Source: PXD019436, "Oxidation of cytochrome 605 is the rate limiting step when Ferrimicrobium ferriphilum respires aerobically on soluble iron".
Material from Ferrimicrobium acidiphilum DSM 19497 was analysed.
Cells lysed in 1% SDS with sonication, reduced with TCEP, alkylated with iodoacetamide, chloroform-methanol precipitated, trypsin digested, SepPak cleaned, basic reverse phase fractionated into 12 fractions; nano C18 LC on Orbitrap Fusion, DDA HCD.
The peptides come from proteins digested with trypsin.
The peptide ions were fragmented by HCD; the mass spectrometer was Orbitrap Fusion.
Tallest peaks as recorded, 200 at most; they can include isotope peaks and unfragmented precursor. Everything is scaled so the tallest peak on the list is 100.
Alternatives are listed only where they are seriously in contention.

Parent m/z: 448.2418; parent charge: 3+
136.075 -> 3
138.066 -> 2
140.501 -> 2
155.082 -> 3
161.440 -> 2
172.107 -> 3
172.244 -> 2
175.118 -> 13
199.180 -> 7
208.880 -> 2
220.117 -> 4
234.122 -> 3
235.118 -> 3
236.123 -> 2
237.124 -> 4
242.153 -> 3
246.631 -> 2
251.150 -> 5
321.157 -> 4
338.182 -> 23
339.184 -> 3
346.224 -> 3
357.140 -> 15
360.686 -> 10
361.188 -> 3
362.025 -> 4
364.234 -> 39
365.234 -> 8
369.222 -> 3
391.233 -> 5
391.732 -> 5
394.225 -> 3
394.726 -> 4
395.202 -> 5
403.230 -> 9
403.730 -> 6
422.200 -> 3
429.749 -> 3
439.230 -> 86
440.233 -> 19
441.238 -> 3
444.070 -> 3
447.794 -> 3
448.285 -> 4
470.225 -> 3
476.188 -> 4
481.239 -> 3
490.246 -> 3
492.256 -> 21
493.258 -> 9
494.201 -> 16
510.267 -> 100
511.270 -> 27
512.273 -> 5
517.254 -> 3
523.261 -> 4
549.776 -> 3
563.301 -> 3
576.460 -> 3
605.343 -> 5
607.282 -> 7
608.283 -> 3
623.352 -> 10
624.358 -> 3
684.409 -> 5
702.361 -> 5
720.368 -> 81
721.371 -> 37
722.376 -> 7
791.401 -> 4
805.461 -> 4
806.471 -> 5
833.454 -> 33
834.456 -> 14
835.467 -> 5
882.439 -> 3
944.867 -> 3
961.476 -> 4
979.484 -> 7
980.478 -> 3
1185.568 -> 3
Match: LIHPGSDLATYR
ID confidence: firm, 98%
Mods: none
Precursor error: -0.4 ppm
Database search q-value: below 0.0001
Neutral mass: 1341.704 Da
Order taken from the database: L1-H3, G5-S6
Fragment annotation: 136.075 = Imm-Y, 155.082 = int(PG), 175.118 = y_1, 199.180 = a_2, 220.117 = y_3++, 235.118 = int(HP), 246.631 = y_4-H2O++, 251.150 = int(IH), 321.157 = y_2-NH3, 338.182 = y_2, 339.184 = y_2 iso1, 346.224 = b_3-H2O, 357.140 = int(PGSD), 360.686 = b_7++, 361.188 = b_7++ iso1, 364.234 = b_3, 365.234 = b_3 iso1, 422.200 = y_3-NH3, 439.230 = y_3, 440.233 = y_3 iso1, 441.238 = y_3 iso2, 470.225 = int(PGSDL), 481.239 = y_9-H2O++, 490.246 = y_9++, 492.256 = y_4-H2O, 493.258 = y_4-H2O iso1, 510.267 = y_4, 511.270 = y_4 iso1, 512.273 = y_4 iso2, 549.776 = y_10-H2O++, 605.343 = b_6, 623.352 = y_5, 624.358 = y_5 iso1, 702.361 = b_7-H2O, 720.368 = b_7, 721.371 = b_7 iso1, 722.376 = b_7 iso2, 805.461 = a_8, 833.454 = b_8, 834.456 = b_8 iso1, 835.467 = b_8 iso2, 882.439 = y_8, 961.476 = y_9-H2O, 979.484 = y_9